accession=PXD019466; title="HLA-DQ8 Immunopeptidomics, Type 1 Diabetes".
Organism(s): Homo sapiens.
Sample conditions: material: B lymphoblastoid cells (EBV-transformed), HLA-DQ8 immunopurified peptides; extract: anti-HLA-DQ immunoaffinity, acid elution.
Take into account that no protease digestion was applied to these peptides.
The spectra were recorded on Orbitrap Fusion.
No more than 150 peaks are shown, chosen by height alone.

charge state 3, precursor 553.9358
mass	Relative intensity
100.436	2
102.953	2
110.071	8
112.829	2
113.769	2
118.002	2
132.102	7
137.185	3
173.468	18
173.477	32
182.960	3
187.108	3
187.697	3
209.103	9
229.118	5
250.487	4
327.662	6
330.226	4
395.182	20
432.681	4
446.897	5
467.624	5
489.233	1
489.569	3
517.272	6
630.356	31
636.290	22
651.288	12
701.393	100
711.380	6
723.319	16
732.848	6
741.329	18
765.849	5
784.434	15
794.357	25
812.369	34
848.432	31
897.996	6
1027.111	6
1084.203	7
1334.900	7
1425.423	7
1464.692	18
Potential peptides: {"WAHASTSAM[+15.9949]ADRINI": "98%"}
Mass error: +1.3 ppm
Share of listed intensity explained: 70%
Cleavages seen: 7 of 14
From protein: Cathepsin Z (CTSZ, Q9UBR2)
Organism: Homo sapiens
Neutral mass: 1658.786 Da
Order not fixed by the main ion series: W1-H3, A4-S7, D11-R12, I13-N14
Peak assignments: 701.393 (y6), 812.369 (b8), 848.432 (y7), 630.356 (y5), 794.357 (b8-H2O), 636.290 (b6-H2O), 395.182 (b3), 1464.692 (b14-CH4SO), 741.329 (b7), 723.319 (b7-H2O), 784.434 (y7-CH4SO), 651.288 (b12++), 209.103 (internal AH), 110.071 (imm(H)), 132.102 (y1), 229.118 (y2-NH3)